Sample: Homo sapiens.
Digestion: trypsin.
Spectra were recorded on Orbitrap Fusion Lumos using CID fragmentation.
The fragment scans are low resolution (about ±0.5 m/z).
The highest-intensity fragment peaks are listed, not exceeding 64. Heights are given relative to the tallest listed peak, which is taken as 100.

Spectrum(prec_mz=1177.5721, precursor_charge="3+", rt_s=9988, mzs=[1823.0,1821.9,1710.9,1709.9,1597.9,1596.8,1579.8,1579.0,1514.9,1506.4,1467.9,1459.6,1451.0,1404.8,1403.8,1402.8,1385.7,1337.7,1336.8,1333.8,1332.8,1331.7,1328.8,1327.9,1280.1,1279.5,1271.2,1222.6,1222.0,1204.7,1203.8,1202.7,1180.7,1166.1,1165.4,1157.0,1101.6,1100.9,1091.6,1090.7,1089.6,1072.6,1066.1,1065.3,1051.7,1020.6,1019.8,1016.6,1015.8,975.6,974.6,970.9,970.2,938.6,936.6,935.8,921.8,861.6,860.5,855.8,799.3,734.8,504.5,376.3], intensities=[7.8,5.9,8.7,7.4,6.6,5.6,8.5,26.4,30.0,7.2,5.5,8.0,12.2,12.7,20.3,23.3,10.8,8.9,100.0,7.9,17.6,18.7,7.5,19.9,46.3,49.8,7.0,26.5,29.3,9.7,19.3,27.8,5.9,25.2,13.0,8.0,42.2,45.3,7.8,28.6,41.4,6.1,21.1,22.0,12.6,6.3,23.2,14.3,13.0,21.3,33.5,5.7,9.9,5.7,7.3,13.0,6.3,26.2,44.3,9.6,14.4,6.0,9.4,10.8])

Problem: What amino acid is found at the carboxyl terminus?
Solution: K (lysine).

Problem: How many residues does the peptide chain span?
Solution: A total of 27 residues.

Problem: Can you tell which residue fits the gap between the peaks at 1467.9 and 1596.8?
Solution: Delta = 128.9; match: glutamate (E) (residue mass 129.0).

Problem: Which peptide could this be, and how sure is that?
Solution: (tmt)-ASHLGNELEGTEELC(cam)C(cam)VAELDNPMQQK(tmt) (confident, 99%)

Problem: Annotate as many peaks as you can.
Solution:
y1: 376.3
y2: 504.5
y5: 860.5
y6: 974.6
y7: 1089.6
y8: 1202.7
y9: 1331.7
y10: 1402.8
y13: 1821.9
b7: 938.6
b8: 1051.7
b9: 1180.7
b12: 1467.9
b13: 1596.8
b13++: 799.3
b14: 1709.9
b14++: 855.8
b15++: 935.8
b16++: 1015.8
b17++: 1065.3
b18++: 1100.9
b19++: 1165.4
b20++: 1222.0
b21++: 1279.5
y7-NH3: 1072.6
y10-NH3: 1385.7
y5 13C: 861.6
y6 13C: 975.6
y7 13C: 1090.7
y8 13C: 1203.8
y9 13C: 1332.8
y10 13C: 1403.8
b13 13C: 1597.9
b14 13C: 1710.9
y13 13C: 1823.0